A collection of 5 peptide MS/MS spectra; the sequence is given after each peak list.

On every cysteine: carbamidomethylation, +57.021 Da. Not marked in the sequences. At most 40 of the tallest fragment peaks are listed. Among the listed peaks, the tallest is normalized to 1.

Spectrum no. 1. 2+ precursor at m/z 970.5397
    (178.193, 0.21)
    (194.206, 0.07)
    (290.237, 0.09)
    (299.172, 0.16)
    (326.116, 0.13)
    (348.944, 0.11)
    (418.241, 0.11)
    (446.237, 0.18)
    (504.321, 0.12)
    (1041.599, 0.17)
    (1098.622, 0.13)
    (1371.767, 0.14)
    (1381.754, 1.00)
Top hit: LANFIPWGPASIQVALSR
Assignment confidence: probable, 90%
Elemental formula: C91H142N24O23
Calculated mass: 1939.0680 Da
Precursor error: -1.6 ppm
Order taken from the database: L1-N3, P6-W7, P9-R18
Explained peaks:
ion	m/z
b3	299.172
a4	418.241
b4	446.237
y10	1041.599
y11	1098.622
y13	1381.754

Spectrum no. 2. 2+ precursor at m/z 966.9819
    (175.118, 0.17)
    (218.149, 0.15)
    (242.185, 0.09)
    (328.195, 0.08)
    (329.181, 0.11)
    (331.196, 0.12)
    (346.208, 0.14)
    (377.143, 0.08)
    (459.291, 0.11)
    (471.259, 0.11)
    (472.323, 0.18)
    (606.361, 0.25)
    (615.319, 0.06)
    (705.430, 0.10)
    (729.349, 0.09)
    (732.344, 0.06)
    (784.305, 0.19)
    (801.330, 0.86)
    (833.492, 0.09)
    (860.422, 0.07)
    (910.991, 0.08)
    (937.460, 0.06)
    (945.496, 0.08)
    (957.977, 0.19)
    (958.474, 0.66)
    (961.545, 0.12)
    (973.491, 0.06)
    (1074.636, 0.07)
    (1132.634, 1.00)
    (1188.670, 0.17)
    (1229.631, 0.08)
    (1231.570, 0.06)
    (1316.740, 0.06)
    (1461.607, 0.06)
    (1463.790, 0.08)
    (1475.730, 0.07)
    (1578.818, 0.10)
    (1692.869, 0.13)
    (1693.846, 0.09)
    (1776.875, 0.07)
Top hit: RPSANCDPFSVTEALIR
Assignment confidence: probable, 90%
Elemental formula: C82H133N25O27S
Calculated mass: 1931.9523 Da
Precursor error: -1.6 ppm
From protein: Glutamine synthetase (GLUL, P15104)
Order taken from the database: R1-D7, P8-E13, A14-I16
Explained peaks:
ion	m/z
y1	175.118
y4	472.323
b7-NH3	784.305
b7	801.330
precursor-H2O²⁺	957.977
precursor-NH3²⁺	958.474
y10	1132.634
Another precursor seems to contribute: IKNDFQNLQQVFLQAK, 2+, precursor 967.53. Ions: y2 218.149, b2 242.185, y3 346.208, y4 459.291, b4 471.259, y5 606.361, y6 705.430, y7 833.492, b7 860.422, y8 961.545, y9 1074.636, y10 1188.670, b10 1229.631, y12 1463.790, y13 1578.818, y14 1692.869

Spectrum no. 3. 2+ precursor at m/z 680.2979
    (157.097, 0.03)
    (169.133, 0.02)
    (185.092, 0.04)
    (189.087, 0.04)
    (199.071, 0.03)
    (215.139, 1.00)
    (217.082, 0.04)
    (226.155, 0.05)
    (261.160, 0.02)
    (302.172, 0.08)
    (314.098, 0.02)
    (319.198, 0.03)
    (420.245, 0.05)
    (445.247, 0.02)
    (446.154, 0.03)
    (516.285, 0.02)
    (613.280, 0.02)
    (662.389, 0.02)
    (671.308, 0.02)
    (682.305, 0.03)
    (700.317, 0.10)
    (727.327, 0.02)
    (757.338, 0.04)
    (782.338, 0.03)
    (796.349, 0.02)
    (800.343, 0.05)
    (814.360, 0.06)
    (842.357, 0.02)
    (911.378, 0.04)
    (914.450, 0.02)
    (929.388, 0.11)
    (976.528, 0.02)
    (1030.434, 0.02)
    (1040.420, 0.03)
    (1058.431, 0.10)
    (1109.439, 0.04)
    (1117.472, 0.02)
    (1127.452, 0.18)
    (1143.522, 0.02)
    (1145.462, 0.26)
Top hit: DTDGGPKEEESPV
Assignment confidence: secure, 99%
Elemental formula: C55H86N14O26
Calculated mass: 1358.5838 Da
Precursor error: -1.9 ppm
From protein: Monocarboxylate transporter 1 (SLC16A1, P53985)
Order taken from the database: D1-T2, D3-G5, P6-K7, P12-V13
Explained peaks:
ion	m/z
int. SP-CO	157.097
int. SP	185.092
a2	189.087
b2-H2O	199.071
y2	215.139
b2	217.082
int. PK	226.155
y3	302.172
b3-H2O	314.098
b5	446.154
int. PKEEE	613.280
b7	671.308
int. PKEEES	700.317
b8-H2O	782.338
b8	800.343
b9-H2O	911.378
y8	914.450
b9	929.388
a10	1030.434
b10-H2O	1040.420
b10	1058.431
a11	1117.472
b11-H2O	1127.452
y11	1143.522
b11	1145.462

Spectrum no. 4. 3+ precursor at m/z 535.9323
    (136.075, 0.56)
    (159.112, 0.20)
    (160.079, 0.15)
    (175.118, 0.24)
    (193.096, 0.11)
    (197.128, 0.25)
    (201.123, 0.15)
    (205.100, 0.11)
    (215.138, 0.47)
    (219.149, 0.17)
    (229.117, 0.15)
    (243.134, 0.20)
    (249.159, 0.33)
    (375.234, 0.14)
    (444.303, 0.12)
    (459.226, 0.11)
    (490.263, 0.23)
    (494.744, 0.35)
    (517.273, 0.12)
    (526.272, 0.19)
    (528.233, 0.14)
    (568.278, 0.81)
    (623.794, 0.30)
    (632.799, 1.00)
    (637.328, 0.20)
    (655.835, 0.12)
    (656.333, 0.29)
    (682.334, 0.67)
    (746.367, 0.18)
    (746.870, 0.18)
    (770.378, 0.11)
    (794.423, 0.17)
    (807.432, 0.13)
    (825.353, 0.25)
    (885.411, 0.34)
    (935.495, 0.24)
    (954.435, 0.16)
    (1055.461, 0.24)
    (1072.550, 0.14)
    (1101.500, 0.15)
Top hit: ELVEFAQDDDRLR
Assignment confidence: secure, 99%
Elemental formula: C68H108N20O25
Calculated mass: 1604.7794 Da
Precursor error: -2.7 ppm
From protein: Clathrin interactor 1 (CLINT1, Q14677)
Order taken from the database: E1-L2, Q7-D10, R11-L12
Explained peaks:
ion	m/z
y1	175.118
int. VE-CO	201.123
a2	215.138
int. VE	229.117
b2	243.134
y3	444.303
y7²⁺	459.226
y8²⁺	494.744
y9²⁺	568.278
y10-H2O²⁺	623.794
y10²⁺	632.799
y11²⁺	682.334

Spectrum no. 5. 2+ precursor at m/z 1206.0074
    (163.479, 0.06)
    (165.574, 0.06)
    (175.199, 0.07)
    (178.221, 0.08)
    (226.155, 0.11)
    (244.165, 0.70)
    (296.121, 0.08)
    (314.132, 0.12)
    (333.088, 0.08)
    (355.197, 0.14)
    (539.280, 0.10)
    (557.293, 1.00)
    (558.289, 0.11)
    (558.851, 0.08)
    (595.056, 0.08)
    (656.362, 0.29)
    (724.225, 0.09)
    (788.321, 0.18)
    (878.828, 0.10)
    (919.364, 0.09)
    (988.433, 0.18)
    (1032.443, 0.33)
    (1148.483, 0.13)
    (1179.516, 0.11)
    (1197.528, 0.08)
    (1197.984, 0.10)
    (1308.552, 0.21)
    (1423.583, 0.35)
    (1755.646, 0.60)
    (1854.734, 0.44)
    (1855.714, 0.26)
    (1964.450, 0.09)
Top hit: DSAQRDDMIFEDCGDVPSEPK
Assignment confidence: secure, 99%
Elemental formula: C98H151N27O40S2
Calculated mass: 2410.0053 Da
Precursor error: -2.1 ppm
From protein: Sodium/potassium-transporting ATPase subunit beta-1 (ATP1B1, P05026)
Order taken from the database: S2-D7, C13-D15, P17-E19, P20-K21
Explained peaks:
ion	m/z
y2-H2O	226.155
y2	244.165
int. PSE	314.132
int. DCG	333.088
y3-H2O	355.197
y5-H2O	539.280
y5	557.293
y6	656.362
b7	788.321
b8	919.364
y9	988.433
b9	1032.443
y20²⁺	1148.483
b10	1179.516
b11	1308.552
b12	1423.583
b15	1755.646
b16	1854.734

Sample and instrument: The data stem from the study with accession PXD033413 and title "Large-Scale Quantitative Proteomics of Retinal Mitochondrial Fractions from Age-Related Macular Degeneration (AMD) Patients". The specimen is from Homo sapiens. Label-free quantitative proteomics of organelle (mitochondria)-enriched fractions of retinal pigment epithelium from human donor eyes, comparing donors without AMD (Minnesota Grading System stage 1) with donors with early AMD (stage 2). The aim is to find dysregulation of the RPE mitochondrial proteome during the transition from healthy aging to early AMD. Protease for the digest: trypsin. Mass spectrometer: Orbitrap Fusion Lumos.